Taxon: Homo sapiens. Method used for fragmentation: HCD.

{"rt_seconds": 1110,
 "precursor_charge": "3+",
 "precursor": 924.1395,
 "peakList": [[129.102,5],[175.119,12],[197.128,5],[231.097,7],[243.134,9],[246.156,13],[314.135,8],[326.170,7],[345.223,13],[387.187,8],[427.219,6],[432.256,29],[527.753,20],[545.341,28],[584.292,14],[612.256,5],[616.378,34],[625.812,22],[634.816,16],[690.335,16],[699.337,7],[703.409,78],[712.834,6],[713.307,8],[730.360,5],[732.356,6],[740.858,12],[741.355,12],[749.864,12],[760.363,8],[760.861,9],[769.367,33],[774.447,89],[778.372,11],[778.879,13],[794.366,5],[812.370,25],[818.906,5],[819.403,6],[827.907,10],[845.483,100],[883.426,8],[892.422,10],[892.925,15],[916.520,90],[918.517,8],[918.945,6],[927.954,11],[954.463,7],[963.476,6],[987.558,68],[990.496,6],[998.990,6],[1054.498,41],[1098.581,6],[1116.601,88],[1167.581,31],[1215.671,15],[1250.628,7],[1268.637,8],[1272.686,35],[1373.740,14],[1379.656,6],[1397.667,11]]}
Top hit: AM(ox)QHQTVLELTETGVEAAAASAISVAR
Posterior probability: 99%
PTMs: oxidation on M2
Molecular formula: C116H196N34O42S
Precursor error: -0.0 ppm
Matched intensity: 94%
Organism: Homo sapiens
Measured neutral mass: 2769.397 Da
Stretches of unproven order: A1-Q5, L8-E9
Fragment ions: y1 = 175.12 | int(TE) = 231.10 | int(LE) = 243.13 | y2 = 246.16 | y3 = 345.22 | int(ETGV) = 387.19 | y4 = 432.26 | b9++ = 527.75 | y5 = 545.34 | b10++ = 584.29 | b5 = 612.26 | y6 = 616.38 | b11-H2O++ = 625.81 | b11++ = 634.82 | b12-H2O++ = 690.34 | b12++ = 699.34 | y7 = 703.41 | b6 = 713.31 | b13-H2O++ = 740.86 | b13-NH3++ = 741.36 | b13++ = 749.86 | b14-H2O++ = 769.37 | y8 = 774.45 | b14++ = 778.37 | b14++ iso1 = 778.88 | b7-H2O = 794.37 | b7 = 812.37 | b15-H2O++ = 818.91 | b15-NH3++ = 819.40 | b15++ = 827.91 | y9 = 845.48 | b16-H2O++ = 883.43 | b16++ = 892.42 | b16++ iso1 = 892.93 | y10 = 916.52 | b17-H2O++ = 918.95 | b17++ = 927.95 | b18-H2O++ = 954.46 | b18++ = 963.48 | y11 = 987.56 | b9-CH4SO = 990.50 | b19++ = 998.99 | b9 = 1054.50 | y12-H2O = 1098.58 | y12 = 1116.60 | b10 = 1167.58 | y13 = 1215.67 | b11-H2O = 1250.63 | b11 = 1268.64 | y14 = 1272.69 | y15 = 1373.74 | b12-H2O = 1379.66 | b12 = 1397.67